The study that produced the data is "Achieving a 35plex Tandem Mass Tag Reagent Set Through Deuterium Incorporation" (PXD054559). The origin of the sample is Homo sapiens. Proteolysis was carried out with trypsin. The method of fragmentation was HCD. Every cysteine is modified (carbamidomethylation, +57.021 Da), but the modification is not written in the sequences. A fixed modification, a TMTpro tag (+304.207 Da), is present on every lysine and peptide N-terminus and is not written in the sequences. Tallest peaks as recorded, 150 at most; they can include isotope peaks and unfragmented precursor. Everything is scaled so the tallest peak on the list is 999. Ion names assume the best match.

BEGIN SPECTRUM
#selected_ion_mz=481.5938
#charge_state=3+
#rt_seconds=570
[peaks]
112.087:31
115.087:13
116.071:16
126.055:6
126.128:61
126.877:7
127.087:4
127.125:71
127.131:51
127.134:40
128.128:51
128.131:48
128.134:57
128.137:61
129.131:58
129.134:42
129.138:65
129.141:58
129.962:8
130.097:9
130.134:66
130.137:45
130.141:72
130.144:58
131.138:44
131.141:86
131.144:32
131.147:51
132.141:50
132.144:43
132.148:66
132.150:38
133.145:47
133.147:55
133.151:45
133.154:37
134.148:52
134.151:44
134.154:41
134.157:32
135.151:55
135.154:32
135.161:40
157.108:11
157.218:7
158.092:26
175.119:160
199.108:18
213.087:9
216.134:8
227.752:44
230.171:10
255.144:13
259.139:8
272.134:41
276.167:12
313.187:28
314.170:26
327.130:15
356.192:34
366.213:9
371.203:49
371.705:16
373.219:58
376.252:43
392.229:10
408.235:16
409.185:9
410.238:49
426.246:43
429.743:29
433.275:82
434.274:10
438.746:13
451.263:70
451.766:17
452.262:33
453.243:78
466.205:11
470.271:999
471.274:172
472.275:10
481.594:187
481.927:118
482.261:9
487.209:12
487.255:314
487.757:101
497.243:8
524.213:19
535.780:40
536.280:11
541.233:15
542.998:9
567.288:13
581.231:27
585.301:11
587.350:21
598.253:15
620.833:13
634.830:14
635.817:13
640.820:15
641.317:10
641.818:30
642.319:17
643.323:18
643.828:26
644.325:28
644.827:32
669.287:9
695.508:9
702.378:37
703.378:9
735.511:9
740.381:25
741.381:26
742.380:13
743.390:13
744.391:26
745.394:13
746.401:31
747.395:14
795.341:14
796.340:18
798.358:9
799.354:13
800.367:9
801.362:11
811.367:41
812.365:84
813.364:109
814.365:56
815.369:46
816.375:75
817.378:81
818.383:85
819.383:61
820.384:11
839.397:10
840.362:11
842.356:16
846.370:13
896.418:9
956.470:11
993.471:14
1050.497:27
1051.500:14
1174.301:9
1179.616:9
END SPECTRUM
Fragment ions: 470.271 -> y4, 487.255 -> b7^2+, 481.594 -> parent^3+, 471.274 -> y4 iso1, 175.119 -> y1, 481.927 -> parent^3+ iso1, 487.757 -> b7^2+ iso1, 131.141 -> reporter ion, 433.275 -> b2, 453.243 -> y4-NH3, 130.141 -> reporter ion, 127.125 -> reporter ion, 132.148 -> reporter ion, 130.134 -> reporter ion, 129.138 -> reporter ion, 126.128 -> reporter ion, 128.137 -> reporter ion, 129.131 -> reporter ion, 129.141 -> reporter ion, 373.219 -> y3, 130.144 -> reporter ion, 128.134 -> reporter ion, 135.151 -> reporter ion, 133.147 -> reporter ion, 134.148 -> reporter ion, 131.147 -> reporter ion, 127.131 -> reporter ion, 128.128 -> reporter ion, 132.141 -> reporter ion, 371.203 -> y6^2+, 128.131 -> reporter ion, 133.145 -> reporter ion, 130.137 -> reporter ion, 133.151 -> reporter ion, 131.138 -> reporter ion, 134.151 -> reporter ion, 132.144 -> reporter ion, 376.252 -> b1, 129.134 -> reporter ion, 134.154 -> reporter ion, 272.134 -> DR internal, 127.134 -> reporter ion, 535.780 -> b8^2+, 135.161 -> reporter ion, 132.150 -> reporter ion, 133.154 -> reporter ion, 702.378 -> b5, 356.192 -> y3-NH3, 452.262 -> y4-H2O, 135.154 -> reporter ion, 131.144 -> reporter ion, 134.157 -> reporter ion, 112.087 -> imm. R-NH3, 429.743 -> b6^2+, 1050.497 -> y10-NH3, 158.092 -> y1-NH3, 587.350 -> b4, 199.108 -> PT internal, 371.705 -> y6^2+ iso1, 327.130 -> GPGD internal, 541.233 -> PGDRD internal, 634.830 -> b10^2+, 1051.500 -> y10-NH3 iso1, 993.471 -> y9-NH3, 567.288 -> y5-H2O, 276.167 -> y2, 585.301 -> y5, 157.108 -> y1-H2O, 956.470 -> b7-NH3, 536.280 -> b8^2+ iso1, 434.274 -> b2 iso1, 839.397 -> y7-NH3, 472.275 -> y4 iso2, 703.378 -> b5 iso1, 482.261 -> parent^3+ iso2, 896.418 -> y8-NH3, 213.087 -> DP internal, 497.243 -> y9-NH3^2+, 259.139 -> y2-NH3
Putative peptide: AGPGDRDPPTR - 0.99
Chemical formula: C54[13C]7H100N18[15N]2O20; Calculated monoisotopic mass: 1441.7598 Da; Error: -0.2 ppm; Matched intensity: 74%; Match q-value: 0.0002; Precursor neutral mass: 1441.760 Da; Stretches of unproven order: P3-G4